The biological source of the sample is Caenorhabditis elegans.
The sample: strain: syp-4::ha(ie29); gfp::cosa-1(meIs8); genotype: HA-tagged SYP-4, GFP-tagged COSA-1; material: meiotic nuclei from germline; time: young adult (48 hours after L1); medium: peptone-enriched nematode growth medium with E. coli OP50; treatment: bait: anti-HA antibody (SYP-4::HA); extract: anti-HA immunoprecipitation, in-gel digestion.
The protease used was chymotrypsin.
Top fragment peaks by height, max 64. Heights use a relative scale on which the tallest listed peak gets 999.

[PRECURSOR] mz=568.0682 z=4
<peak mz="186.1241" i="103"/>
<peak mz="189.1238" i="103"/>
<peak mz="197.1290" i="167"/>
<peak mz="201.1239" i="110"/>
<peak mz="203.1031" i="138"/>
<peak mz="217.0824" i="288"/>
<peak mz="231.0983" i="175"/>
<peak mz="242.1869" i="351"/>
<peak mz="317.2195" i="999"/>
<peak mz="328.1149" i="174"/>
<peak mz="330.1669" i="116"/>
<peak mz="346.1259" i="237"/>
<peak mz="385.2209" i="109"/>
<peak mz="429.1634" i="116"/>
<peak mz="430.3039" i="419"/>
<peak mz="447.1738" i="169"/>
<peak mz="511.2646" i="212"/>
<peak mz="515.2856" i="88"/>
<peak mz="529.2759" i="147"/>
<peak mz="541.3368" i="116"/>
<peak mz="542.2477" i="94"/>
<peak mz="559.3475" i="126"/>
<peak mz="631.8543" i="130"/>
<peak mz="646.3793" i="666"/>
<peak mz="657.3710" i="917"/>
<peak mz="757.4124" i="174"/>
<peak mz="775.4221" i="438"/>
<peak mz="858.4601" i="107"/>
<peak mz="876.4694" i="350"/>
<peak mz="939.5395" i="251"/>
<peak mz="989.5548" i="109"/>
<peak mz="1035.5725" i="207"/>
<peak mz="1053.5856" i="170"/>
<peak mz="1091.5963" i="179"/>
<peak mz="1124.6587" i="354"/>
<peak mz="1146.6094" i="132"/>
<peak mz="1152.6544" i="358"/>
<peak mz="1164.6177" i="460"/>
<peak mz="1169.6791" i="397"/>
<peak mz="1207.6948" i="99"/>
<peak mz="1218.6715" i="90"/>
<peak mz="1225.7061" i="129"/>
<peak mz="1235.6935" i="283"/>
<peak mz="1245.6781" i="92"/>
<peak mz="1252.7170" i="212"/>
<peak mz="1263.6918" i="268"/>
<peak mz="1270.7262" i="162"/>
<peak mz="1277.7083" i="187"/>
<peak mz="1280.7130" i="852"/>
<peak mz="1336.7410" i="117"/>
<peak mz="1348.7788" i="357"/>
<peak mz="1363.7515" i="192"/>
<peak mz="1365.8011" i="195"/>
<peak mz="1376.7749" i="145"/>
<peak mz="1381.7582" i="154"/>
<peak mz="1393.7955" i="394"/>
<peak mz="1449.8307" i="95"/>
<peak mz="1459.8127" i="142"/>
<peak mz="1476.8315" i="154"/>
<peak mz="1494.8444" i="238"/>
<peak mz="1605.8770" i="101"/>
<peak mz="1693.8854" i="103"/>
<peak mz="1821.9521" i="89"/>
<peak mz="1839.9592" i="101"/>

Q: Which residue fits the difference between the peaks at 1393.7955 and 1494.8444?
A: With a residue mass of 101.0477, threonine (T) matches the gap of 101.0489.

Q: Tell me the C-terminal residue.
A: Residue: leucine or isoleucine (L/I).

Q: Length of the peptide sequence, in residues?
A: It has 21 residues.

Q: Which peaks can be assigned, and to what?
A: 189.12 [y2 +GL]; 317.22 [y3 +K]; 430.30 [y4 +I]; 559.35 [y5 +E]; 646.38 [y6 +S]; 775.42 [y7 +E]; 876.47 [y8 +T]; 989.55 [y9 +L]; 385.22 [b3 +EVR]; 529.28 [b5 +GS]; 657.37 [b6 +K]; 939.54 [b9 +PGK]; 1053.59 [b10 +N]; 1152.65 [b11 +V]; 1280.71 [b12 +Q]; 1393.80 [b13 +L]; 1494.84 [b14 +T]; 1839.96 [b17 +ESE]; 541.34 [y5-H2O]; 757.41 [y7-H2O]; 858.46 [y8-H2O]; 511.26 [b5-H2O]; 1035.57 [b10-H2O]; 1263.69 [b12-NH3]; 631.85 [b12-H2O^2+]; 1376.77 [b13-NH3]; 1476.83 [b14-H2O]; 1605.88 [b15-H2O]; 1693.89 [b16-NH3]; 1821.95 [b17-H2O]; 201.12 [a2]; 1124.66 [a11]; 1252.72 [a12]; 1365.80 [a13]; 186.12 [int(GK)]; 203.10 [int(TE-CO)]; 217.08 [int(ES)]; 231.10 [int(TE)]; 242.19 [int(IK)]; 328.11 [int(ESE-H2O)]; 330.17 [int(SEI)]; 346.13 [int(ESE)]; 447.17 [int(TESE)]

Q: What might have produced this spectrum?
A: EVRGSKPGKNVQLTESEIKGL
Probability correct: 99%